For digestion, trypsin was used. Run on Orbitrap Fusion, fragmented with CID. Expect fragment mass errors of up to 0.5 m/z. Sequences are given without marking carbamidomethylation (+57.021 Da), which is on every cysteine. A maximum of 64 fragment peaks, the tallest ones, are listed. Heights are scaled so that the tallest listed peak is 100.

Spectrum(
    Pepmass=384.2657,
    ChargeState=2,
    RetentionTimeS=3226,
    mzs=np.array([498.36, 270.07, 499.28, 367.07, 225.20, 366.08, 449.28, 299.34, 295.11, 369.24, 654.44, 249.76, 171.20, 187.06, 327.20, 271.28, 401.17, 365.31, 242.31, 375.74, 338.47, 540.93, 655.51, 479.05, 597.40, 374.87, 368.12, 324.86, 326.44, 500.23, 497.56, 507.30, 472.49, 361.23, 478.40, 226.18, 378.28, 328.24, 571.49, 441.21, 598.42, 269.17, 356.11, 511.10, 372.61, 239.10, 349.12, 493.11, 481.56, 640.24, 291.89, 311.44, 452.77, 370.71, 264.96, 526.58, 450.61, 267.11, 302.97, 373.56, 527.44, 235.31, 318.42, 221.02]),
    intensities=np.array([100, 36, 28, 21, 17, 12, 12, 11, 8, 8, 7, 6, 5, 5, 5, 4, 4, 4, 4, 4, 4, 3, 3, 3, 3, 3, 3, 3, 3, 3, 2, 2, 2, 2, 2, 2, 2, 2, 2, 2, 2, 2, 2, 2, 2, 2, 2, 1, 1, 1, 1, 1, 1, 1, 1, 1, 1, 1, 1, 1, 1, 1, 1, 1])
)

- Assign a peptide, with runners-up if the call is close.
  LGVPLLR
How sure: fairly confident, 90%

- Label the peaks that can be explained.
  171.20: b2 | 242.31: a3 | 270.07: b3 | 299.34: y5++ | 367.07: b4 | 368.12: b4 isotope | 401.17: y3 | 498.36: y4 | 499.28: y4 isotope | 597.40: y5 | 654.44: y6 | 655.51: y6 isotope

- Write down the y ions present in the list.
  y3, y4, y5 and y6.

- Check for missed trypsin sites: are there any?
  Count: 0.

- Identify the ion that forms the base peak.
  m/z 498.36 represents y4, namely the last 4 residues (PLLR), charge 1+.